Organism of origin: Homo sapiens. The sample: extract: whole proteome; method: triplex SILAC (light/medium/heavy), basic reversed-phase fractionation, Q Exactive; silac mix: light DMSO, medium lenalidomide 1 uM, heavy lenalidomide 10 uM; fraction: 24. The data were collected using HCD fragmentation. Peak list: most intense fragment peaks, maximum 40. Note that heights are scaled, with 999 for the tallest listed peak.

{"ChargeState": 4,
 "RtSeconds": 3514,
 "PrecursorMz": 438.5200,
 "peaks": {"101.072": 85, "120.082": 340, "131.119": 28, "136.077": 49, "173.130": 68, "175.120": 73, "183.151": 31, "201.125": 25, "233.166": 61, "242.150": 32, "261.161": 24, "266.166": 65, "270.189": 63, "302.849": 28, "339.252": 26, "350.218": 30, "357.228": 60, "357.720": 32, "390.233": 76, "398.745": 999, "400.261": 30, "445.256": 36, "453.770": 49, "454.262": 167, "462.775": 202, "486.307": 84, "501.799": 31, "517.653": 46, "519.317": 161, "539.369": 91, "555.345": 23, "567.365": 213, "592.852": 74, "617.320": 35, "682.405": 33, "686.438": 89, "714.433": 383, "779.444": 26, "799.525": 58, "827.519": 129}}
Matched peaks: 175.120 = y1 +R, 486.307 = y4 +PLT, 350.218 = y6++ +GR, 398.745 = y7++ +P, 266.166 = y7+++, 462.775 = y8++ +Q, 519.317 = y9++ +L, 592.852 = y10++ +F, 517.653 = y13+++ +RPI, 555.345 = y14+++ +L, 201.125 = b2 +SL, 357.228 = b3 +R, 567.365 = b5 +PI, 714.433 = b6 +F, 357.720 = b6++, 827.519 = b7 +L, 682.405 = y6-NH3, 390.233 = y7-NH3++, 453.770 = y8-H2O++, 454.262 = y8-NH3++, 173.130 = a2, 539.369 = a5, 686.438 = a6, 799.525 = a7, 233.166 = internal-IF-CO, 242.150 = internal-LQ, 261.161 = internal-IF, 101.072 = imm Q, 120.082 = imm F
Rank 1: SLRPIFLQPGRPLTR
Chance of being right: 99%
Molecular formula: C80H135N25O19; Calculated monoisotopic mass: 1750.0366 Da; Share of listed intensity explained: 91%; From protein: Protein RRP5 homolog (PDCD11, Q14690); Location: 344-358; Taxon: Homo sapiens